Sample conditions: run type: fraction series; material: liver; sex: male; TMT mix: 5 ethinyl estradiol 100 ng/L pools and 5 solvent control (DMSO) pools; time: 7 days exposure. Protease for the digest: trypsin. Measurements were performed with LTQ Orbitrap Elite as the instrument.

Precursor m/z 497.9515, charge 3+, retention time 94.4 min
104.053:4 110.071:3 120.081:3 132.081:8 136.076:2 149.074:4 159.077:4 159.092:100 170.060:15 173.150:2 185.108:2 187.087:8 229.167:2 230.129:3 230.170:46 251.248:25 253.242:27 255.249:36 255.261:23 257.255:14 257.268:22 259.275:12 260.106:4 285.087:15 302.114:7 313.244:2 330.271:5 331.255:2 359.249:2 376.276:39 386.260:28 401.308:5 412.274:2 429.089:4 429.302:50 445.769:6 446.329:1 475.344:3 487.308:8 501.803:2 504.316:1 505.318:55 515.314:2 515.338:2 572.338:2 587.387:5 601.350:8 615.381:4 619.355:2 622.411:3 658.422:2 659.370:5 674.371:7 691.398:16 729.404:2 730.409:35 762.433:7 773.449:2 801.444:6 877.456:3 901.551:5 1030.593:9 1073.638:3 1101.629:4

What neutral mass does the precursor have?
The m/z less the proton mass (1.00728), all multiplied by 3, is 1490.833 Da.

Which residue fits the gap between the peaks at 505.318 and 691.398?
The observed gap, 186.080, agrees with the residue mass of tryptophan (W), 186.079.

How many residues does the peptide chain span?
8 residues.

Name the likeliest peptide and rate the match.
AK[TMT6plex]WDAWEK[TMT6plex]
Chance of being right: 99%

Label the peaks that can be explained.
159.092 [imm W] | 505.318 [y2] | 429.302 [b2] | 230.170 [intact tag] | 376.276 [y1] | 730.409 [b4] | 691.398 [y3] | 487.308 [y2-H2O] | 762.433 [y4] | 674.371 [y3-NH3] | 302.114 [internal WD] | 801.444 [b5] | 659.370 [internal K[TMT6plex]WD] | 401.308 [a2] | 587.387 [a3] | 615.381 [b3] | 877.456 [y5] | 412.274 [b2-NH3] | 773.449 [a5] | 359.249 [y1-NH3]

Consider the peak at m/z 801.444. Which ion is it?
At m/z 801.444 the ion is b5, which denotes the first 5 residues (AKWDA), charge 1+.

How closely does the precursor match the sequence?
Calc. m/z 497.9502, error +2.6 ppm.

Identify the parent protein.
Diazepam binding inhibitor (GABA receptor modulator, acyl-CoA binding protein) (A0A3Q2D8E6), residues 56 to 63; it is shared, with other genes numbering 1.

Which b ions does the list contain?
b2, b3, b4 and b5.